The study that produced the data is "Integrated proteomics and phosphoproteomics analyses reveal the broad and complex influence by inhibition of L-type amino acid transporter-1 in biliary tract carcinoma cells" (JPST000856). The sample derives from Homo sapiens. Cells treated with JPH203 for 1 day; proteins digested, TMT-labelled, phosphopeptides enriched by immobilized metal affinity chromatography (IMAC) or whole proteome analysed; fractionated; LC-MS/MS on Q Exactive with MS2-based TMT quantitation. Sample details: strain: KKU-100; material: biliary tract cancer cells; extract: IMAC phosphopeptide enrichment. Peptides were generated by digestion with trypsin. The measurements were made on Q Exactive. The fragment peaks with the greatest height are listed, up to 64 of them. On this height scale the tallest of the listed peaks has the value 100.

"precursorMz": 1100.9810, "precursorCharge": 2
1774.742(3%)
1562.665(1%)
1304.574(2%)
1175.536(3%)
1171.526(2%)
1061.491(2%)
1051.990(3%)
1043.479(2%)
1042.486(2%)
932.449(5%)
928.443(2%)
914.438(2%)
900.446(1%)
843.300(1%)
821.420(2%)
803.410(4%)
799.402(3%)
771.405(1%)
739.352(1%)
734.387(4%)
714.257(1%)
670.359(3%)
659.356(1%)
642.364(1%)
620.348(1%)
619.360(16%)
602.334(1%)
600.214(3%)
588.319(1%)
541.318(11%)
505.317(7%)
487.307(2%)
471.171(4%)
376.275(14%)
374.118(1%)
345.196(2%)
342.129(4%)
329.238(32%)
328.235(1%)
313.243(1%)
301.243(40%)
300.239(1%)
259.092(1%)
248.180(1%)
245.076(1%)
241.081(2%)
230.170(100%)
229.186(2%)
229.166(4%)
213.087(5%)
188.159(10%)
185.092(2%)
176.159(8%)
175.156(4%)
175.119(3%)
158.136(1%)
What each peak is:
376.275,y1+
505.317,y2+
619.360,y3+
734.387,y4+
329.238,b1+
541.318,b3+
670.359,b4+
799.402,b5+
928.443,b6+
1042.486,b7+
1171.526,b8+
487.307,y2-H2O+
602.334,y3-NH3+
803.410,y5-H3PO4+
932.449,y6-H3PO4+
1061.491,y7-H3PO4+
1175.536,y8-H3PO4+
1304.574,y9-H3PO4+
1562.665,y11-H3PO4+
1774.742,y13-H3PO4+
301.243,a1+
642.364,a4+
771.405,a5+
900.446,a6+
1051.990,precursor-H3PO4++
185.092,internal-PD-CO
213.087,internal-PD
241.081,internal-EE-H2O
245.076,internal-DE
259.092,internal-EE
342.129,internal-PDE
374.118,internal-DEE
471.171,internal-PDEE
600.214,internal-PDEEE
714.257,internal-PDEEEN
230.170,tag ion
Ranking:
* [TMT6plex]-VPDEEENEES[Phospho]DNEK[TMT6plex] (0.99)
Modified residues: a TMT 6/10/11-plex tag on the N-terminus, phosphorylation on S10 and a TMT 6/10/11-plex tag on K14 | Calculated monoisotopic mass: 2199.9462 Da | Bond coverage: 11 of 13 | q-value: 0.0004 | Precursor neutral mass: 2199.947 Da